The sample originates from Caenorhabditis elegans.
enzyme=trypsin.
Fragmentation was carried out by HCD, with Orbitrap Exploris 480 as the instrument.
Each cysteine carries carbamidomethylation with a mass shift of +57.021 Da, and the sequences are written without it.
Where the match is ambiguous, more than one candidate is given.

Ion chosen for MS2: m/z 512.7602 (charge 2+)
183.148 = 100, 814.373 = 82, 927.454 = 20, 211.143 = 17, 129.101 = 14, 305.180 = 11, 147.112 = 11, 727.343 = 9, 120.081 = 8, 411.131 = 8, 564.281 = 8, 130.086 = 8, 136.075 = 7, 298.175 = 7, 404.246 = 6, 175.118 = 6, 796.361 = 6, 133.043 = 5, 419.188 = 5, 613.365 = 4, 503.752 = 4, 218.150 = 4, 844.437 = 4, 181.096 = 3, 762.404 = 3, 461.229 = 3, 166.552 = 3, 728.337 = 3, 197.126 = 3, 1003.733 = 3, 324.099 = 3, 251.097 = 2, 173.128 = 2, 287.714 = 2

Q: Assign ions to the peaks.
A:
- y1 +K, 147.112
- y2 +A, 218.150
- y3 +S, 305.180
- y4 +V, 404.246
- y5 +C, 564.281
- y6 +Y, 727.343
- y7 +S, 814.373
- y8 +I, 927.454
- b2 +PI, 211.143
- b3 +S, 298.175
- y1-H2O, 129.101
- y1-NH3, 130.086
- y7-H2O, 796.361
- a2, 183.148
- precursor-H2O²⁺, 503.752
- int YC, 324.099
- int SYC, 411.131
- C(cam) immonium, 133.043
- Y immonium, 136.075

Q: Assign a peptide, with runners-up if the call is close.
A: PISYCVSAK (secure, 99%)

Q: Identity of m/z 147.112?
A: The ion at m/z 147.112 is y1, corresponding to the last residue (K), charge 1+.

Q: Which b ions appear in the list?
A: b2 and b3.

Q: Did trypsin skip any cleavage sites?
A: Zero.